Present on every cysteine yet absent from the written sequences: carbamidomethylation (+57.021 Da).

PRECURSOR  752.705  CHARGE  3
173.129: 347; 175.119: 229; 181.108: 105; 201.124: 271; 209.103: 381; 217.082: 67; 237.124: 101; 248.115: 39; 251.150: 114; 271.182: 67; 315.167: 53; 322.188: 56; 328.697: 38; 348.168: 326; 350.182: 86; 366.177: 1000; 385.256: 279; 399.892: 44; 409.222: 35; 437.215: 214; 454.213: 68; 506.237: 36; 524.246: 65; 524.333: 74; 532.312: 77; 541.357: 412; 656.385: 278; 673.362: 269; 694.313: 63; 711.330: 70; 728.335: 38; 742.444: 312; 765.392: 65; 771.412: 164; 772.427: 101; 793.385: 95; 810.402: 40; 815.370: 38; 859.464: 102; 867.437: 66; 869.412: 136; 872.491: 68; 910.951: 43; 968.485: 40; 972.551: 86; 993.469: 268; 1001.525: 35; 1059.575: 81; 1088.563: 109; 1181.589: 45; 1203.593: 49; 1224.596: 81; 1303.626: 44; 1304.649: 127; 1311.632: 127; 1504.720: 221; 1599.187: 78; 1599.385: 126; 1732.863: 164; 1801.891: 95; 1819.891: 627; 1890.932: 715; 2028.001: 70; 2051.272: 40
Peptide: DLHASGFSLSGAQVDDDRPIR
ID confidence: 99%
Alternative assignments: none
Mods: none; Chemical formula: C95H150N30O34; Theoretical neutral mass: 2255.0931 Da; Matched intensity: 64%; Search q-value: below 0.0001; Neutral mass: 2255.093 Da
Peak identities:
  175.119 y1+
  181.108 int. HA-CO
  201.124 a2+
  209.103 int. HA
  251.150 int. LH
  271.182 y4++
  322.188 int. LHA
  328.697 y5++
  348.168 b3-H2O+
  366.177 b3+
  385.256 y3+
  409.222 a4+
  437.215 b4+
  506.237 b5-H2O+
  524.246 b5+
  524.333 y4-NH3+
  541.357 y4+
  656.385 y5+
  728.335 b7+
  771.412 y6+
  815.370 b8+
  869.412 y7-NH3+
  968.485 y8-NH3+
  1224.596 y11-NH3+
  1311.632 y12-NH3+
  1732.863 y16+
  1801.891 y17-H2O+
  1819.891 y17+
  1890.932 y18+
  2028.001 y19+

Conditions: Origin (species): Schistosoma mansoni. Recorded for this sample: material: esophageal fragment; time: adult, 45 days after mouse infection. The sample was digested using trypsin.